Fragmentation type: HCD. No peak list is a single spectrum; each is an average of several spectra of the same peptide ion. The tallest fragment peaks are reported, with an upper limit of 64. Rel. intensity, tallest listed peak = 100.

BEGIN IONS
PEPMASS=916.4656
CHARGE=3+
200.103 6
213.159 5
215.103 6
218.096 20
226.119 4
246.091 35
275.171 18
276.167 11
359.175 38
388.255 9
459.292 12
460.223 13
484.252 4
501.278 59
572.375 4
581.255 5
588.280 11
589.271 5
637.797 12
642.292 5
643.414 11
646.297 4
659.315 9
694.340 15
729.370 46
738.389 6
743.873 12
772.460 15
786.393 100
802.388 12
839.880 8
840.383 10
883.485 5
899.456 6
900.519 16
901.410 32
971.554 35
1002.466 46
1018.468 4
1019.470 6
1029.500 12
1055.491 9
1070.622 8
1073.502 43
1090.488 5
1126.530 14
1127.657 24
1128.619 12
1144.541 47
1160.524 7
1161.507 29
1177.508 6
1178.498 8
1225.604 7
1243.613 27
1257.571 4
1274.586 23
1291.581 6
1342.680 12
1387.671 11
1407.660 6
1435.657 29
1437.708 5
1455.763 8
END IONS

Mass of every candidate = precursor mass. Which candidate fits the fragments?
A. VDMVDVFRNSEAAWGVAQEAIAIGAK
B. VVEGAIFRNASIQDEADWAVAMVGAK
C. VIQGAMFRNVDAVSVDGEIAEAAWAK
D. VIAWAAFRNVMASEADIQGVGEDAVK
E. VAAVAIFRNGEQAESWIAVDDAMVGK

A, that is, VDMVDVFRNSEAAWGVAQEAIAIGAK.

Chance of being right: 0.99
Peak identities: y10+ at 971.554, y12+ at 1127.657, b11-H2O+ at 1274.586, y3+ at 275.171, y9+ at 900.519, y8+ at 772.460, y5+ at 459.292, b11-H2O++ at 637.797, y7+ at 643.414, b6+ at 659.315, y4+ at 388.255, y11+ at 1070.622, b2+ at 215.103, y9-NH3+ at 883.485, y6+ at 572.375